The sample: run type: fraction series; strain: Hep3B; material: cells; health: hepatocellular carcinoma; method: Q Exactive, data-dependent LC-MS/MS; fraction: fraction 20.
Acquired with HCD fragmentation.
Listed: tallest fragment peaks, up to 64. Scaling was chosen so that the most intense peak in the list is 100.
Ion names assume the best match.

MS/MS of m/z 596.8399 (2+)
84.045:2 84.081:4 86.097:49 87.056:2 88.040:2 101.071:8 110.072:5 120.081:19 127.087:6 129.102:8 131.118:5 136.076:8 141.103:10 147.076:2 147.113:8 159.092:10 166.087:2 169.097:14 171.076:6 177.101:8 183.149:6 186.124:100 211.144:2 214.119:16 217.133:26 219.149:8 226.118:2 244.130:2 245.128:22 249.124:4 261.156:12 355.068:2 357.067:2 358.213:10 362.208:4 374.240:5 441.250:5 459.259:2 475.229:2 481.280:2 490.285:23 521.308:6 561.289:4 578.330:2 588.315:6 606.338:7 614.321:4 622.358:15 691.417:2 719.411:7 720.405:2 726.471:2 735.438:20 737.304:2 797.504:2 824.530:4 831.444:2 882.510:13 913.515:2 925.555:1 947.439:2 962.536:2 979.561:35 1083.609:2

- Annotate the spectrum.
  186.124 (a2) | 86.097 (immonium L/I) | 979.561 (y8) | 217.133 (internal PF-CO) | 490.285 (y8^2+) | 245.128 (internal PF) | 735.438 (y6) | 120.081 (immonium F) | 214.119 (b2) | 622.358 (y5) | 882.510 (y7) | 261.156 (y2) | 358.213 (internal PFL) | 129.102 (y1-H2O) | 147.113 (y1) | 719.411 (internal PFLTFI) | 521.308 (y4) | 374.240 (y3) | 84.081 (immonium K-NH3) | 362.208 (internal FLT) | 249.124 (internal TF) | 459.259 (internal PFLT) | 481.280 (y8-H2O^2+) | 244.130 (y2-NH3) | 87.056 (a1) | 962.536 (y8-NH3)

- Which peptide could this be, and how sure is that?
  #1 NVPFLTFINK (confidence 0.99)

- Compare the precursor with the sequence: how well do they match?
  We calculate m/z 596.8399, so the error is 0.0 ppm.

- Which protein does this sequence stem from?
  Elongation factor G, mitochondrial (GFM1, Q96RP9), residues 166 to 175.

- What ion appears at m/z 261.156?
  The peak at m/z 261.156 comes from y2, that is, the last 2 residues (NK), charge 1+.

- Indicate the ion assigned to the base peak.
  m/z 186.124 represents a2, namely the first 2 residues (NV), charge 1+, minus CO.